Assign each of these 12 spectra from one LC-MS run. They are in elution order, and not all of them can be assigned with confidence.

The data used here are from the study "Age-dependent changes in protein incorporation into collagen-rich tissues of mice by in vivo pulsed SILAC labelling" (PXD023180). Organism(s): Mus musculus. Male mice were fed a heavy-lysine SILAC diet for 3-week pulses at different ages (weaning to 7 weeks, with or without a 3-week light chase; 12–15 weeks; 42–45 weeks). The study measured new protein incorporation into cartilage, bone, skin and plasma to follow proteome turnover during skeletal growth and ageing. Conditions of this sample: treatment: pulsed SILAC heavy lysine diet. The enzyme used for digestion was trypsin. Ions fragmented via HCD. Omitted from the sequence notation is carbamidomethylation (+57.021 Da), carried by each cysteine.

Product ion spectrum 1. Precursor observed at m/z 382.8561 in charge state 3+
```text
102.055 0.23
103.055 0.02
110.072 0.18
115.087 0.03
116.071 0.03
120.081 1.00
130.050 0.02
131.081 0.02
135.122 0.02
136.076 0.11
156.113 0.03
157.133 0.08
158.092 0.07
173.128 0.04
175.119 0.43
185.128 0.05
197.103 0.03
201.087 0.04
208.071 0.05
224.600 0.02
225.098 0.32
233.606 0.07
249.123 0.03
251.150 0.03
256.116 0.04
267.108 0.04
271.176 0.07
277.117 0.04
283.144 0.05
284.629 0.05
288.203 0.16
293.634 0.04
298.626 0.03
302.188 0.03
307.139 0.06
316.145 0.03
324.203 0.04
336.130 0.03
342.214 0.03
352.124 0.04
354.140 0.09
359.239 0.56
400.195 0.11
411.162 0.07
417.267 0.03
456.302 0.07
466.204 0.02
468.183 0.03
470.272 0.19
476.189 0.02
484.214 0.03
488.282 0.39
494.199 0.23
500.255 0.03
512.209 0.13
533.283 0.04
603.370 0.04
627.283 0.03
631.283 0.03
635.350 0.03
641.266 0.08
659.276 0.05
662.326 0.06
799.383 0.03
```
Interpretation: SHEGTFEAIR 99%
What each peak is: 175.119 [y1], 288.203 [y2], 359.239 [y3], 488.282 [y4], 635.350 [y5], 225.098 [b2], 354.140 [b3], 411.162 [b4], 512.209 [b5], 659.276 [b6], 158.092 [y1-NH3], 271.176 [y2-NH3], 342.214 [y3-NH3], 470.272 [y4-H2O], 336.130 [b3-H2O], 494.199 [b5-H2O], 641.266 [b6-H2O], 197.103 [a2], 484.214 [a5], 631.283 [a6], 157.133 [int AI-CO], 185.128 [int AI], 201.087 [int EA], 249.123 [int TF], 267.108 [int HE], 277.117 [int FE], 102.055 [immonium E], 110.072 [immonium H], 120.081 [immonium F]

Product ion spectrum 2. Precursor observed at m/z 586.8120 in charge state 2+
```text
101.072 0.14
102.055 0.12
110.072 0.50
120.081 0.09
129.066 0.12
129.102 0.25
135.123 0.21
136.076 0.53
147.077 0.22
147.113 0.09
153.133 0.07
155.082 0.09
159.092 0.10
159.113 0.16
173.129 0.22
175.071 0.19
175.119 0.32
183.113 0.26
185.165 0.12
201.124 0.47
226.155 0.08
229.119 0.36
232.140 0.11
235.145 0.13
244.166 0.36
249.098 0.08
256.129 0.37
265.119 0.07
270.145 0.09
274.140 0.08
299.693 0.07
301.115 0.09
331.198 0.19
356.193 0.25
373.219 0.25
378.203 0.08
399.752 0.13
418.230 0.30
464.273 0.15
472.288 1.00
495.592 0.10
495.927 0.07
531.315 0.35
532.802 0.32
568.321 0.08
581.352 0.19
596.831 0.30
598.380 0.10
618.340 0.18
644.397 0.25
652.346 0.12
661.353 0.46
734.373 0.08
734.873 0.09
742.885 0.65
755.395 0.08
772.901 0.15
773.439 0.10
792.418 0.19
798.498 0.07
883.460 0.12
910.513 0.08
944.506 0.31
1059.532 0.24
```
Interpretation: LDGNEIISSPK 99%
What each peak is: 147.113 [y1], 244.166 [y2], 331.198 [y3], 418.230 [y4], 531.315 [y5], 644.397 [y6], 773.439 [y7], 944.506 [y9], 1059.532 [y10], 229.119 [b2], 755.395 [b7], 129.102 [y1-H2O], 226.155 [y2-H2O], 201.124 [a2], 301.115 [int GNE], 102.055 [immonium E]

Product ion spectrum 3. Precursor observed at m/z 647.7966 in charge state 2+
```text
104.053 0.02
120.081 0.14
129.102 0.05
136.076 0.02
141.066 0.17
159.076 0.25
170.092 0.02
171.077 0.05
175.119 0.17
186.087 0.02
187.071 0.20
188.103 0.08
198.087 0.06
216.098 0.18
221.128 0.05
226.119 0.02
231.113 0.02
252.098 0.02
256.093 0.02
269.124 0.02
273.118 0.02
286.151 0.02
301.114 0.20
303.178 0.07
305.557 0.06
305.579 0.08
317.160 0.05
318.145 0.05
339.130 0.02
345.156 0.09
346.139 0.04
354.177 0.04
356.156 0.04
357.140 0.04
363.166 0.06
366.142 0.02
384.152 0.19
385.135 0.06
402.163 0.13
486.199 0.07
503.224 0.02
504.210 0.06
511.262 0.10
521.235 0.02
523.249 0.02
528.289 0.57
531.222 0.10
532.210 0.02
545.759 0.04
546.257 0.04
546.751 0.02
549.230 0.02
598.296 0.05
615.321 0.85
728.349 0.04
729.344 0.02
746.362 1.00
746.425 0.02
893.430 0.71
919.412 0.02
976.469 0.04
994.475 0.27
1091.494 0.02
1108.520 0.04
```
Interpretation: N[Deamidated]ANTFMSPQQR 98%
What each peak is: 175.119 [y1], 303.178 [y2], 528.289 [y4], 615.321 [y5], 746.362 [y6], 893.430 [y7], 994.475 [y8], 1108.520 [y9], 187.071 [b2], 301.114 [b3], 402.163 [b4], 549.230 [b5], 286.151 [y2-NH3], 511.262 [y4-NH3], 598.296 [y5-NH3], 728.349 [y6-H2O], 976.469 [y8-H2O], 1091.494 [y9-NH3], 545.759 [y9-H2O 2+], 384.152 [b4-H2O], 385.135 [b4-NH3], 531.222 [b5-H2O], 532.210 [b5-NH3], 159.076 [a2], 273.118 [a3], 521.235 [a5], 186.087 [int AN], 188.103 [int NT-CO], 198.087 [int NT-H2O], 216.098 [int NT], 226.119 [int PQ], 345.156 [int NTF-H2O], 354.177 [int PQQ], 363.166 [int NTF], 104.053 [immonium M], 120.081 [immonium F], 546.257 [y9-H2O 2+ M+1]

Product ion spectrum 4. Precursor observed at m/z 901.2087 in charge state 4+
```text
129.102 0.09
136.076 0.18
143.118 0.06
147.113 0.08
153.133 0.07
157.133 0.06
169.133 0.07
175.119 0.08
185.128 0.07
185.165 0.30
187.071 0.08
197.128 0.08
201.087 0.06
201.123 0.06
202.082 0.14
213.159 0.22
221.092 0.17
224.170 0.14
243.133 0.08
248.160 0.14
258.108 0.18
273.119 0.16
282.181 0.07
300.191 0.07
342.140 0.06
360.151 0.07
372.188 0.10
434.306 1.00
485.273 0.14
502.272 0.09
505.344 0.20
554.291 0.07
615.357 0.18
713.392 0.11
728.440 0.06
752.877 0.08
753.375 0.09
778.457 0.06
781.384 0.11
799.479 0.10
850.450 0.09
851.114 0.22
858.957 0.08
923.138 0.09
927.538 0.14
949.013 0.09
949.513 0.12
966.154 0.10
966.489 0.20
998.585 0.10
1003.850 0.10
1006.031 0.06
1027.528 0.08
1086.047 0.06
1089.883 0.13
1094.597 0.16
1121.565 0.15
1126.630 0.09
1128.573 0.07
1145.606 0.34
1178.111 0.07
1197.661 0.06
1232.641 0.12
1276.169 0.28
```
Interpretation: YGIGEALESEPVIACNPYKRPGPPSTPEASAITK isolated at M+2 90%
What each peak is: 147.113 [y1], 248.160 [y2], 949.013 [y18 2+], 1006.031 [y19 2+], 1086.047 [y20 2+], 1121.565 [y21 2+], 1178.111 [y22 2+], 1276.169 [y24 2+], 851.114 [y24 3+], 923.138 [y26 3+], 966.154 [y27 3+], 1003.850 [y28 3+], 1027.528 [y29 3+], 221.092 [b2], 129.102 [y1-H2O], 258.108 [int GEA], 136.076 [immonium Y], 949.513 [y18 2+ M+1], 966.489 [y27 3+ M+1]

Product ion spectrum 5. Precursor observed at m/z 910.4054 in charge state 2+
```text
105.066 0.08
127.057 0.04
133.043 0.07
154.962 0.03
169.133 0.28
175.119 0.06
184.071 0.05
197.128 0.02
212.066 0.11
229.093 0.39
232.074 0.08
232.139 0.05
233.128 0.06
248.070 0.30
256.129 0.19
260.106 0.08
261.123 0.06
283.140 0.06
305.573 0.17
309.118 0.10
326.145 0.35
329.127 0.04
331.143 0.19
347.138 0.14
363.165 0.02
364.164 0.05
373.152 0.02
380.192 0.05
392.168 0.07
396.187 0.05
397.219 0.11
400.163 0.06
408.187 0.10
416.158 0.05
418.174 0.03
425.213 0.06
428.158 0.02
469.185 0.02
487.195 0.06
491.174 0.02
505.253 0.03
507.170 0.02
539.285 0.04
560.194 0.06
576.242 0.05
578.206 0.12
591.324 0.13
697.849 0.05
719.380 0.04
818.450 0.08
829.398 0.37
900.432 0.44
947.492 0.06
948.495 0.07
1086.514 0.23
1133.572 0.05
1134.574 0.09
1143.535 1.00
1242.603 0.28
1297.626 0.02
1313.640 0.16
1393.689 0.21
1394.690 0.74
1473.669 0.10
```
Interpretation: SCVCAVGWAGN[Ammonia-loss]GLLCGR 70%
What each peak is: 175.119 [y1], 232.139 [y2], 392.168 [y3], 505.253 [y4], 829.398 [y8], 900.432 [y9], 1086.514 [y10], 1143.535 [y11], 1242.603 [y12], 1313.640 [y13], 1473.669 [y14], 248.070 [b2], 347.138 [b3], 507.170 [b4], 578.206 [b5], 329.127 [b3-H2O], 560.194 [b5-H2O], 212.066 [int GN[Ammonia-loss]G], 232.074 [int CA], 260.106 [int CV], 331.143 [int VCA], 491.174 [int CVCA], 133.043 [immonium C(cam)]

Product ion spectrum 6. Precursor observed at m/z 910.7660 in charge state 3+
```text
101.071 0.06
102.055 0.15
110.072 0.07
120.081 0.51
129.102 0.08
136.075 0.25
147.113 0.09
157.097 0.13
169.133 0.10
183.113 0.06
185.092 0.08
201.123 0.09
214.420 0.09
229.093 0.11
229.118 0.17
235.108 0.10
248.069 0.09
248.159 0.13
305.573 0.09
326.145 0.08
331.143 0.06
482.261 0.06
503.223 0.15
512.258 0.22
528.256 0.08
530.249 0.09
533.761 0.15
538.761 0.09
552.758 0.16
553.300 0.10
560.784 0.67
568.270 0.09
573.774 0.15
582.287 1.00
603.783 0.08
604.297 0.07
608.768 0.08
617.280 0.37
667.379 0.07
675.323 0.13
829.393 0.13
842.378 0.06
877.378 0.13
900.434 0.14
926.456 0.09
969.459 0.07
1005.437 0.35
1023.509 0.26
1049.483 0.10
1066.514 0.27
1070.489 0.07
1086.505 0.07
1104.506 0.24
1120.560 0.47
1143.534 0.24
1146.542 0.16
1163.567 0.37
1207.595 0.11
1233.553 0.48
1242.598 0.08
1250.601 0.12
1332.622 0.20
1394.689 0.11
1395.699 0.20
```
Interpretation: YGGLHFSDQVEVFSPPGSDRASFTK isolated at M+2 90%
What each peak is: 147.113 [y1], 248.159 [y2], 482.261 [y4], 553.300 [y5], 926.456 [y17 2+], 528.256 [b5], 675.323 [b6], 877.378 [b8], 1005.437 [b9], 503.223 [b9 2+], 1104.506 [b10], 552.758 [b10 2+], 1233.553 [b11], 617.280 [b11 2+], 1332.622 [b12], 129.102 [y1-H2O], 1086.505 [b10-H2O], 608.768 [b11-NH3 2+], 101.071 [immonium Q], 102.055 [immonium E], 110.072 [immonium H], 120.081 [immonium F], 136.075 [immonium Y]

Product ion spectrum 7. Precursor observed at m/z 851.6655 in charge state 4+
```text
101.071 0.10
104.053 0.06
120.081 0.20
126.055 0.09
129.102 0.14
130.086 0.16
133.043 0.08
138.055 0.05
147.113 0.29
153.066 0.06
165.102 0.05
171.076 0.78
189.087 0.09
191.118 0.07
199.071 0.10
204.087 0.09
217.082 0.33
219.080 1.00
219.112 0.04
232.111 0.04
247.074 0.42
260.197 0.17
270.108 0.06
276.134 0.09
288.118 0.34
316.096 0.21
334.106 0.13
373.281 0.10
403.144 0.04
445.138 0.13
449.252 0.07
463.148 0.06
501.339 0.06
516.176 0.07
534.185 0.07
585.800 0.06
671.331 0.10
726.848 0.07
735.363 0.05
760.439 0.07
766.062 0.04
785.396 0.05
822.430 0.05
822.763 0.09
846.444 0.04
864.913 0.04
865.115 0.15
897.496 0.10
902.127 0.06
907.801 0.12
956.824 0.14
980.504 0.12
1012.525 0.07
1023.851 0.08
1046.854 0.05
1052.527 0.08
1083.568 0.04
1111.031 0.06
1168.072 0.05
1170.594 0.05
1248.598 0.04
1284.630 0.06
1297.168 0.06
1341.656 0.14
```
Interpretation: DMSEAFQGAGIRPSLLCVQGNSADHCVQLIK isolated at M+2 95%
What each peak is: 147.113 [y1], 260.197 [y2], 373.281 [y3], 501.339 [y4], 760.439 [y6], 897.496 [y7], 449.252 [y7 2+], 1012.525 [y8], 1083.568 [y9], 1170.594 [y10], 585.800 [y10 2+], 1284.630 [y11], 1341.656 [y12], 671.331 [y12 2+], 735.363 [y13 2+], 864.913 [y15 2+], 822.430 [y22 3+], 1297.168 [y24 2+], 865.115 [y24 3+], 907.801 [y25 3+], 956.824 [y26 3+], 980.504 [y27 3+], 1052.527 [y29 3+], 247.074 [b2], 334.106 [b3], 463.148 [b4], 534.185 [b5], 129.102 [y1-H2O], 130.086 [y1-NH3], 726.848 [y13-NH3 2+], 316.096 [b3-H2O], 445.138 [b4-H2O], 516.176 [b5-H2O], 219.080 [a2], 189.087 [int SE-CO], 191.118 [int AF-CO], 199.071 [int SE-H2O], 217.082 [int SE], 219.112 [int AF], 270.108 [int SEA-H2O], 276.134 [int FQ], 288.118 [int SEA], 101.071 [immonium Q], 104.053 [immonium M], 120.081 [immonium F], 133.043 [immonium C(cam)], 822.763 [y22 3+ M+1]

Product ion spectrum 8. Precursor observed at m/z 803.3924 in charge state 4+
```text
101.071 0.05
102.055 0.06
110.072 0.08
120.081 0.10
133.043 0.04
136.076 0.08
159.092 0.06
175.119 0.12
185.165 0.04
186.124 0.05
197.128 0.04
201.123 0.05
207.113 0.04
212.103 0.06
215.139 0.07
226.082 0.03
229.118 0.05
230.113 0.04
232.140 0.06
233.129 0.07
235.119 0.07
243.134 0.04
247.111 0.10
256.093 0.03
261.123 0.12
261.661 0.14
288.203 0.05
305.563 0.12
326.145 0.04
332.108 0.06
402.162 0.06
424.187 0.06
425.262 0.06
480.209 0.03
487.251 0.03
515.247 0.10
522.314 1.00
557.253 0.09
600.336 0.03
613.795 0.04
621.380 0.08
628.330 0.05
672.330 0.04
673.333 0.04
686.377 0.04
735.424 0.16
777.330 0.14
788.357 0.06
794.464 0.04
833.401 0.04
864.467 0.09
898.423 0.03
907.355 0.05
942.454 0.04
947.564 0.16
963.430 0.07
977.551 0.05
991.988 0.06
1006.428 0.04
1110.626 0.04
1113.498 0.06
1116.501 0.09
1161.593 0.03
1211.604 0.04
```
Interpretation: IN[Deamidated]GTQICPNNLVAFHDFSSDLENVPHLR isolated at M+2 90%
What each peak is: 175.119 [y1], 288.203 [y2], 425.262 [y3], 522.314 [y4], 261.661 [y4 2+], 621.380 [y5], 735.424 [y6], 864.467 [y7], 977.551 [y8], 833.401 [y14 2+], 942.454 [y16 2+], 991.988 [y17 2+], 229.118 [b2], 515.247 [b5], 628.330 [b6], 788.357 [b7], 1113.498 [b10], 898.423 [b16 2+], 1116.501 [b20 2+], 1161.593 [y10-H2O], 201.123 [a2], 487.251 [a5], 600.336 [a6], 197.128 [int VP], 212.103 [int PN], 215.139 [int LE-CO], 230.113 [int TQ], 235.119 [int PH], 243.134 [int LE], 326.145 [int PNN], 402.162 [int N[Deamidated]GTQ], 101.071 [immonium Q], 102.055 [immonium E], 110.072 [immonium H], 120.081 [immonium F], 133.043 [immonium C(cam)]

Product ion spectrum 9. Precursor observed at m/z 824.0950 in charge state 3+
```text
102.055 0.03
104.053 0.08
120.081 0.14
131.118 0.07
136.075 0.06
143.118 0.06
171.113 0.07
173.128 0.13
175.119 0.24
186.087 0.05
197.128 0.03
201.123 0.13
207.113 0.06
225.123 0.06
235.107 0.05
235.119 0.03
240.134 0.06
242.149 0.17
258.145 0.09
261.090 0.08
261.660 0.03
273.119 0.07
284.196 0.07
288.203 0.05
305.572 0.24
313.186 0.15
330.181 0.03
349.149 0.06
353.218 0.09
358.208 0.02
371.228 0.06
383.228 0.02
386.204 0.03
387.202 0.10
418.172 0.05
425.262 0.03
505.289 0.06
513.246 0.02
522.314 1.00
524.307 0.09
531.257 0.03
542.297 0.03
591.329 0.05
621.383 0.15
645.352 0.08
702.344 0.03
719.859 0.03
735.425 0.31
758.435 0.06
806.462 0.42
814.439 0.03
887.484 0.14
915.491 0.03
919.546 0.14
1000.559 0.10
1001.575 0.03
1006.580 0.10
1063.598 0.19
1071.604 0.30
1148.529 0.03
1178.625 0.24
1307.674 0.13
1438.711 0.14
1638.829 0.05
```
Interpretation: LGLSFNSITVMEN[Deamidated]GSLANVPHLR 99%
What each peak is: 175.119 [y1], 288.203 [y2], 425.262 [y3], 522.314 [y4], 261.660 [y4 2+], 621.383 [y5], 735.425 [y6], 806.462 [y7], 919.546 [y8], 1006.580 [y9], 1063.598 [y10], 1178.625 [y11], 1307.674 [y12], 1438.711 [y13], 719.859 [y13 2+], 1638.829 [y15], 171.113 [b2], 284.196 [b3], 371.228 [b4], 505.289 [y4-NH3], 353.218 [b4-H2O], 702.344 [b7-NH3], 814.439 [b8-H2O], 915.491 [b9-H2O], 143.118 [a2], 173.128 [int LS-CO], 186.087 [int AN], 197.128 [int VP], 201.123 [int LS], 207.113 [int SF-CO], 235.107 [int SF], 235.119 [int PH], 240.134 [int GLS-H2O], 258.145 [int GLS], 261.090 [int ME], 349.149 [int SFN], 386.204 [int SLAN], 102.055 [immonium E], 104.053 [immonium M], 120.081 [immonium F]

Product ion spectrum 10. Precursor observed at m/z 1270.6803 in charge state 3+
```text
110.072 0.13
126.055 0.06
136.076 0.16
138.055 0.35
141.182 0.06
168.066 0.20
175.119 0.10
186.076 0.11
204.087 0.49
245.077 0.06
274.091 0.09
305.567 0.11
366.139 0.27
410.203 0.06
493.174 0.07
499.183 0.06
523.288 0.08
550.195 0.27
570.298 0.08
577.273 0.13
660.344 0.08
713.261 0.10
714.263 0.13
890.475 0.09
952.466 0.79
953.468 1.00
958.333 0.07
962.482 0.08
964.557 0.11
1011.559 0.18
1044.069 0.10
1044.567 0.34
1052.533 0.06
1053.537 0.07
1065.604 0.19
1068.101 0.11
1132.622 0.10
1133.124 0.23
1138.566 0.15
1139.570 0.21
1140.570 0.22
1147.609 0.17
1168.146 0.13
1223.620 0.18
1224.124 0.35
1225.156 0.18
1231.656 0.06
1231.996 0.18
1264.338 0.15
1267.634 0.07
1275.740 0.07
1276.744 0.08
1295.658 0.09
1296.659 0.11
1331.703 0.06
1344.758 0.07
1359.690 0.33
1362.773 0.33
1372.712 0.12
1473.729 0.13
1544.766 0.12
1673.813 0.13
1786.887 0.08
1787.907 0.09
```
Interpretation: DAPIVNRVVTPLSPPTNLHLEANPDTGVLTVSWER isolated at M+2 90%
What each peak is: 175.119 [y1], 577.273 [y4], 890.475 [y7], 1147.609 [y10], 1359.690 [y12], 1473.729 [y13], 1544.766 [y14], 1673.813 [y15], 1786.887 [y16], 962.482 [y17 2+], 1223.620 [y22 2+], 1231.656 [y34 3+], 964.557 [b9], 1065.604 [b10], 1275.740 [b12], 1362.773 [b13], 1011.559 [b19 2+], 1068.101 [b20 2+], 1132.622 [b21 2+], 1168.146 [b22 2+], 1225.156 [b23 2+], 953.468 [y17-H2O 2+], 1344.758 [b13-H2O], 1372.712 [b26-H2O 2+], 1264.338 [parent-NH3 3+], 410.203 [int PPTN], 523.288 [int PPTNL], 660.344 [int PPTNLH], 110.072 [immonium H], 1133.124 [b21 2+ M+1], 1224.124 [y22 2+ M+1], 1231.996 [y34 3+ M+1], 1276.744 [b12 M+1]

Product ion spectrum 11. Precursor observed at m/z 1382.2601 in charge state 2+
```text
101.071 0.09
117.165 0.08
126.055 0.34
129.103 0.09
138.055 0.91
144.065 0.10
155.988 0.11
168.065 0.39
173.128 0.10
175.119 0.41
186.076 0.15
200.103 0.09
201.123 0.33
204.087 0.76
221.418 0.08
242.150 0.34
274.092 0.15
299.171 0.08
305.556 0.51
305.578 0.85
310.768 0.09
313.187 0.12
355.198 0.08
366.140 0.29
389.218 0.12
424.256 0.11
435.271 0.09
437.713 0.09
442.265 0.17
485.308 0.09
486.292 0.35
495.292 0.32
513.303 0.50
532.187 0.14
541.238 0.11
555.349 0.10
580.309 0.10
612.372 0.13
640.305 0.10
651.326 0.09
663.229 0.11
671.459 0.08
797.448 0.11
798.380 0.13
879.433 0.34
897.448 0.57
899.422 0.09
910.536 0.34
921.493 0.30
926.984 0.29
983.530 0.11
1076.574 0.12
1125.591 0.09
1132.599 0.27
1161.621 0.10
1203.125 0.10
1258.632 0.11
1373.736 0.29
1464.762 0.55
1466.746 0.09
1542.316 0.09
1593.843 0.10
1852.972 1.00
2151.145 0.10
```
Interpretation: SLLQAVANLPYKGGNTLTGMALNFIR isolated at M+1 90%
What each peak is: 175.119 [y1], 435.271 [y3], 921.493 [y8], 1464.762 [y14], 1852.972 [y17], 926.984 [y17 2+], 983.530 [y18 2+], 2151.145 [y20], 201.123 [b2], 442.265 [b4], 513.303 [b5], 612.372 [b6], 797.448 [b8], 910.536 [b9], 424.256 [b4-H2O], 495.292 [b5-H2O], 173.128 [a2], 485.308 [a5], 242.150 [int AVA], 299.171 [int QAV], 313.187 [int LQA], 389.218 [int PYK], 101.071 [immonium Q]

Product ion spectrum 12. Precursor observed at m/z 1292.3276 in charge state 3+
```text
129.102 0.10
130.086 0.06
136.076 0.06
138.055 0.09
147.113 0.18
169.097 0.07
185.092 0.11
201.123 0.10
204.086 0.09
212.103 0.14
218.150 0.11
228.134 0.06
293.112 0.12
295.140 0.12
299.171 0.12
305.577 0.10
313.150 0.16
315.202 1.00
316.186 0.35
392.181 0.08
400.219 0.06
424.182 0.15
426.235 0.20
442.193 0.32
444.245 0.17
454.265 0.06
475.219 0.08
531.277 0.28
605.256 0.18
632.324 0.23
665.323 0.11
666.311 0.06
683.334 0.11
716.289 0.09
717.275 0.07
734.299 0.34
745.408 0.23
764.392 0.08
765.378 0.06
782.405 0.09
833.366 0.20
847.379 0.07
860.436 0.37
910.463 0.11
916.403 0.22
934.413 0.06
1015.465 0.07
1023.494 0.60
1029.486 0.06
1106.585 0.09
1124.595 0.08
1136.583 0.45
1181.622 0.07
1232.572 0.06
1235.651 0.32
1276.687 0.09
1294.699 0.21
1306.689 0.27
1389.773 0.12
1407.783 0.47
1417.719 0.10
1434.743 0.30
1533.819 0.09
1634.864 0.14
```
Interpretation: VGPTVNDVQLTGLLPN[Deamidated]TEYEVTVQAVLYDLTSEPAK 70%; else VGPTVNDVQLTGLLPNTEYEVTVQAVLYDLTSEPAK isolated at M+1 20%
Deamidation and a 13C precursor both add about 1 Da.
What each peak is (best match): 147.113 [y1], 218.150 [y2], 315.202 [y3], 444.245 [y4], 531.277 [y5], 632.324 [y6], 745.408 [y7], 860.436 [y8], 1023.494 [y9], 1136.583 [y10], 1235.651 [y11], 1306.689 [y12], 1434.743 [y13], 1533.819 [y14], 1634.864 [y15], 454.265 [b5], 683.334 [b7], 782.405 [b8], 910.463 [b9], 1124.595 [b11], 1181.622 [b12], 1294.699 [b13], 1407.783 [b14], 130.086 [y1-NH3], 201.123 [y2-NH3], 426.235 [y4-H2O], 1417.719 [y13-NH3], 665.323 [b7-H2O], 666.311 [b7-NH3], 764.392 [b8-H2O], 765.378 [b8-NH3], 1106.585 [b11-H2O], 1276.687 [b13-H2O], 1389.773 [b14-H2O], 129.102 [a2], 169.097 [int PA], 228.134 [int VQ], 293.112 [int EY], 299.171 [int VQA], 392.181 [int YEV], 400.219 [int QLTG], 136.076 [immonium Y]